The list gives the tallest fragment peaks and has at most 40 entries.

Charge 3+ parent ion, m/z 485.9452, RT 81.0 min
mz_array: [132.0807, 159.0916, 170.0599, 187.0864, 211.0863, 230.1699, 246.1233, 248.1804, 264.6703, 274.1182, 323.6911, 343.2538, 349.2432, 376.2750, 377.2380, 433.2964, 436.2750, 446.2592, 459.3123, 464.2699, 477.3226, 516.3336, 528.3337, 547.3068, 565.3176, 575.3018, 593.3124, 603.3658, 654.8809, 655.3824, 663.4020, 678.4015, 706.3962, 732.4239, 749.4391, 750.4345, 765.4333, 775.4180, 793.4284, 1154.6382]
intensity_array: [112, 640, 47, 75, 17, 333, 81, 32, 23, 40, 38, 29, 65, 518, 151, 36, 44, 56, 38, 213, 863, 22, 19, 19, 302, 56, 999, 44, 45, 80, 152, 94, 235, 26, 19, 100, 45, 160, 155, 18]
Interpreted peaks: 376.2750 y(1) | 477.3226 y(2) | 663.4020 y(3) | 750.4345 y(4) | 377.2380 b(1) | 464.2699 b(2) | 593.3124 b(3) | 706.3962 b(4) | 793.4284 b(5) | 459.3123 y(2)-H2O | 323.6911 y(3)-NH3 2+ | 732.4239 y(4)-H2O | 446.2592 b(2)-H2O | 575.3018 b(3)-H2O | 775.4180 b(5)-H2O | 349.2432 a(1) | 436.2750 a(2) | 565.3176 a(3) | 678.4015 a(4) | 765.4333 a(5) | 246.1233 internal-SW-CO | 274.1182 internal-SW | 159.0916 imm(W) | 230.1699 cleaved tag
First choice: (tmt)-FSEISWTK(tmt) 99%
Modified residues: a TMT 6/10/11-plex tag on the N-terminus and a TMT 6/10/11-plex tag on K8
Theoretical neutral mass: 1454.8175 Da
Error: -2.6 ppm
Explained intensity: 89%
Cleavages seen: 7 of 7
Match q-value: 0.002
Order taken from the database: none

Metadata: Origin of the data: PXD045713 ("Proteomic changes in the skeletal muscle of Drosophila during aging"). Source organism: Drosophila melanogaster. Recorded for this sample: run type: fraction series; strain: w1118; material: thorax (skeletal muscle), male; mixed conditions: age 1 week and 8 weeks; fraction: 6. Proteolysis was carried out with trypsin. Mass spectrometer: Orbitrap Fusion. Fragmentation method: HCD.